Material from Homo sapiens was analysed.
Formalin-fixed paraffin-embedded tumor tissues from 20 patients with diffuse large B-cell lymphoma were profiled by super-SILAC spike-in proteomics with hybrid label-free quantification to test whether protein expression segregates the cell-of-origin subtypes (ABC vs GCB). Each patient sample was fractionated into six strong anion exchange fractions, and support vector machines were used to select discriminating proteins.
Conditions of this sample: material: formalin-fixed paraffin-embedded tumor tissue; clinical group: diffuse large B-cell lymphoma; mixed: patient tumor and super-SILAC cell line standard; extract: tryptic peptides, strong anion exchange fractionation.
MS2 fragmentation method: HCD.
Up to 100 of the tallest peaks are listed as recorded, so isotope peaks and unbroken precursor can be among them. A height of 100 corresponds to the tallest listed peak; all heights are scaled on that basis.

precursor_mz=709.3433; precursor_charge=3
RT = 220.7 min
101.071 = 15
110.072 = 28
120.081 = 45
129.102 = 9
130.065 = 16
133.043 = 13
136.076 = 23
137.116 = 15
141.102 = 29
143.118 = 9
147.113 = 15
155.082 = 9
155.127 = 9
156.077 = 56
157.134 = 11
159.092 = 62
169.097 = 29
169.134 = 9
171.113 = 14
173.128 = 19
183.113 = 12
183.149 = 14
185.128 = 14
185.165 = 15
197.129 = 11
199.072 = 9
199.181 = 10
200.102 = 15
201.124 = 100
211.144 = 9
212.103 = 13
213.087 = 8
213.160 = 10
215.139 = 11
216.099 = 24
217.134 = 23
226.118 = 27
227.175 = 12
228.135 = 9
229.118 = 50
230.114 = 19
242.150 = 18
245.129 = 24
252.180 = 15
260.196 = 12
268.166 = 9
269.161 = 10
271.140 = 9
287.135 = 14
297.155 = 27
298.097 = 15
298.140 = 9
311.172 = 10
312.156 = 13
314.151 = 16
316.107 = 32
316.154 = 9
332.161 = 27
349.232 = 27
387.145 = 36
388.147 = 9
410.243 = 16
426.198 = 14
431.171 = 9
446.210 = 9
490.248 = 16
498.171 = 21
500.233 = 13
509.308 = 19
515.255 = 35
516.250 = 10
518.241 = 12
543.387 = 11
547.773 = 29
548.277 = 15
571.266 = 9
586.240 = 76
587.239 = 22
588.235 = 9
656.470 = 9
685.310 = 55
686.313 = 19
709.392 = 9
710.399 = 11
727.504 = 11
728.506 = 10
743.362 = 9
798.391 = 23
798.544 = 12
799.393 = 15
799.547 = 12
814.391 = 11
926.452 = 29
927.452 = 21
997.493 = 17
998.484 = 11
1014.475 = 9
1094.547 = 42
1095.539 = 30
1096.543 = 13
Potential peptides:
- DLSQAPFSWPAGALVAQAC[Carbamidomethyl]H - 99%
Modified residues: carbamidomethylation on C19; Formula: C95H140N26O28S; Calculated monoisotopic mass: 2125.0051 Da; Protein: Putative peptidyl-tRNA hydrolase PTRHD1 (PTRHD1, Q6GMV3); Residues: 34-53; Organism: Homo sapiens; Measured neutral mass: 2125.008 Da; Residues whose order the peaks leave open: D1-L2, Q4-W9, G12-A13, A16-Q17
Assignments: 101.07 is Q immonium; 110.07 is H immonium; 120.08 is F immonium; 133.04 is C(cam) immonium; 141.10 is internal AP-CO; 143.12 is internal VA-CO; 156.08 is y1; 157.13 is internal AL-CO; 159.09 is W immonium; 169.10 is internal AP; 171.11 is internal VA; 185.13 is internal AL; 185.17 is internal LV-CO; 200.10 is internal QA; 201.12 is a2; 213.16 is internal LV; 216.10 is internal SQ; 217.13 is internal PF-CO; 226.12 is internal PAG; 229.12 is b2; 242.15 is internal GAL; 245.13 is internal PF; 271.14 is internal AQA; 287.14 is internal SQA; 297.16 is internal QAP; 298.10 is y2-H2O; 298.14 is b3-H2O; 314.15 is internal PFS-H2O; 316.11 is y2; 316.15 is b3; 332.16 is internal PFS; 387.15 is y3; 388.15 is y3 isotope; 410.24 is internal PAGAL; 426.20 is b4-H2O; 431.17 is internal AQAC[Carbamidomethyl]; 498.17 is y4-NH3; 509.31 is internal PAGALV; 518.24 is internal PFSW; 547.77 is y11²⁺; 548.28 is y11²⁺ isotope; 586.24 is y5; 587.24 is y5 isotope; 685.31 is y6; 686.31 is y6 isotope; 798.39 is y7; 799.39 is y7 isotope; 926.45 is y9; 927.45 is y9 isotope; 997.49 is y10; 1014.48 is b9-H2O; 1094.55 is y11